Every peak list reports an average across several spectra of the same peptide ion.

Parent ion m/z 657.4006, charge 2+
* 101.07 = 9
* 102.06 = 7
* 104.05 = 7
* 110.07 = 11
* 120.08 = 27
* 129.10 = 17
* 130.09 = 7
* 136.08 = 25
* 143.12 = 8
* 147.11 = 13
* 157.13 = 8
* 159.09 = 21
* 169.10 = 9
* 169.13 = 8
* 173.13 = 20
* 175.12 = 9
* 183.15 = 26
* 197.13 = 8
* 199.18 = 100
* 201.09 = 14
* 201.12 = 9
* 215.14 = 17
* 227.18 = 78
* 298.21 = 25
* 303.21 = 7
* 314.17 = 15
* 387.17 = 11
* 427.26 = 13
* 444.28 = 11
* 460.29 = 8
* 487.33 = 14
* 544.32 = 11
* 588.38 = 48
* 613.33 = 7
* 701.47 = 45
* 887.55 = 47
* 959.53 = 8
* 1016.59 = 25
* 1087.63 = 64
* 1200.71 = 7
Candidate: ILAEWLTALRK
Confidence: confident, 99%
Mods: none; Molecular formula: C62H104N16O15; Monoisotopic mass: 1312.7867 Da; Protein's organism: Escherichia coli; Order not fixed by the main ion series: A8-L9
Fragment annotation:
* 102.06 = Imm-E
* 129.10 = y1-H2O
* 130.09 = y1-NH3
* 147.11 = y1
* 159.09 = Imm-W
* 197.13 = internal-LT-H2O
* 199.18 = a2
* 201.09 = internal-AE
* 215.14 = internal-LT
* 227.18 = b2
* 298.21 = b3
* 303.21 = y2
* 314.17 = internal-LAE
* 387.17 = internal-AEW
* 427.26 = b4
* 444.28 = y7^2+
* 487.33 = y4
* 544.32 = y9^2+
* 588.38 = y5
* 613.33 = b5
* 701.47 = y6
* 887.55 = y7
* 1016.59 = y8
* 1087.63 = y9
* 1200.71 = y10

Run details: The sample is from Escherichia coli. Fragmentation was carried out by HCD.